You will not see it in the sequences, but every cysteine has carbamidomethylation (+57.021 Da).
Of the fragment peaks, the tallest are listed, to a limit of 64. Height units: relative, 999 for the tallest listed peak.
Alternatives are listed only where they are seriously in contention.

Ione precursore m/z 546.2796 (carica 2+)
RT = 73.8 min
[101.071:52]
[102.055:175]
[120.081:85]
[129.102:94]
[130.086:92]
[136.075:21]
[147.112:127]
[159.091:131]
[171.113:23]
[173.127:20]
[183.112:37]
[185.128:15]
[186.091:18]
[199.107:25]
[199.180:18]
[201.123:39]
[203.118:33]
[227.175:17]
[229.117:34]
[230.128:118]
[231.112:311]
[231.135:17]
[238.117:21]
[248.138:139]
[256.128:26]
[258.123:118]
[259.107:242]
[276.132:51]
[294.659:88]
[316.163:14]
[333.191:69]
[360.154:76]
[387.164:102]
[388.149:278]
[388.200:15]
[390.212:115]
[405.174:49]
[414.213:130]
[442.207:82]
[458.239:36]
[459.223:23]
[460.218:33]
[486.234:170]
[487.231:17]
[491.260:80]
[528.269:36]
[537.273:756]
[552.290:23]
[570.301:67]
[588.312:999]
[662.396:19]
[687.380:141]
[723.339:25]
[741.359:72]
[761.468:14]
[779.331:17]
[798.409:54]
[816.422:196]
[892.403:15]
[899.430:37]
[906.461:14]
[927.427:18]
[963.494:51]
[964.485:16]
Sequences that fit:
#1 QFEVPTGWK: almost certain, 99%
Modifications: none
Mass error: -0.1 ppm
Matched intensity: 81%
Bond coverage: 8 of 8
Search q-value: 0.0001
Precursor neutral mass: 1090.545 Da
Fragment annotation:
[101.071:52] = a1
[102.055:175] = imm E
[120.081:85] = imm F
[129.102:94] = y1-H2O
[130.086:92] = y1-NH3
[136.075:21] = unknown
[147.112:127] = y1
[159.091:131] = imm W
[171.113:23] = internal PT-CO
[173.127:20] = unknown
[183.112:37] = unknown
[185.128:15] = unknown
[186.091:18] = unknown
[199.107:25] = internal PT
[199.180:18] = unknown
[201.123:39] = internal EV-CO
[203.118:33] = unknown
[227.175:17] = unknown
[229.117:34] = internal EV
[230.128:118] = unknown
[231.112:311] = unknown
[231.135:17] = unknown
[238.117:21] = internal PTG-H2O
[248.138:139] = a2
[256.128:26] = internal PTG
[258.123:118] = b2-H2O
[259.107:242] = b2-NH3
[276.132:51] = b2
[294.659:88] = y5 2+
[316.163:14] = y2-NH3
[333.191:69] = y2
[360.154:76] = unknown
[387.164:102] = b3-H2O
[388.149:278] = b3-NH3
[388.200:15] = unknown
[390.212:115] = y3
[405.174:49] = b3
[414.213:130] = unknown
[442.207:82] = internal PTGW
[458.239:36] = unknown
[459.223:23] = unknown
[460.218:33] = unknown
[486.234:170] = b4-H2O
[487.231:17] = unknown
[491.260:80] = y4
[528.269:36] = unknown
[537.273:756] = precursor-H2O 2+
[552.290:23] = unknown
[570.301:67] = y5-H2O
[588.312:999] = y5
[662.396:19] = unknown
[687.380:141] = y6
[723.339:25] = unknown
[741.359:72] = b7-H2O
[761.468:14] = unknown
[779.331:17] = unknown
[798.409:54] = y7-H2O
[816.422:196] = y7
[892.403:15] = unknown
[899.430:37] = unknown
[906.461:14] = unknown
[927.427:18] = b8-H2O
[963.494:51] = y8
[964.485:16] = unknown

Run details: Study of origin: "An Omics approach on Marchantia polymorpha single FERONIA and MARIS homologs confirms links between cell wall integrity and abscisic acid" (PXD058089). Sample source (organism): Marchantia polymorpha. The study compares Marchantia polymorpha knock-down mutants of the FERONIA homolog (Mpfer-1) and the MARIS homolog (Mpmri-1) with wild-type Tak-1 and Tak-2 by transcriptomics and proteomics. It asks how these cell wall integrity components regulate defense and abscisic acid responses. The sample: run type: fraction series; material: thallus with rhizoids; pooled conditions: Tak-1, Tak-2, Mpfer-1, Mpmri-1; extract: strong cation exchange fractionation; fraction: SCX fraction 5. Cleaved with trypsin. Instrument: Q Exactive Plus (fragmentation by HCD).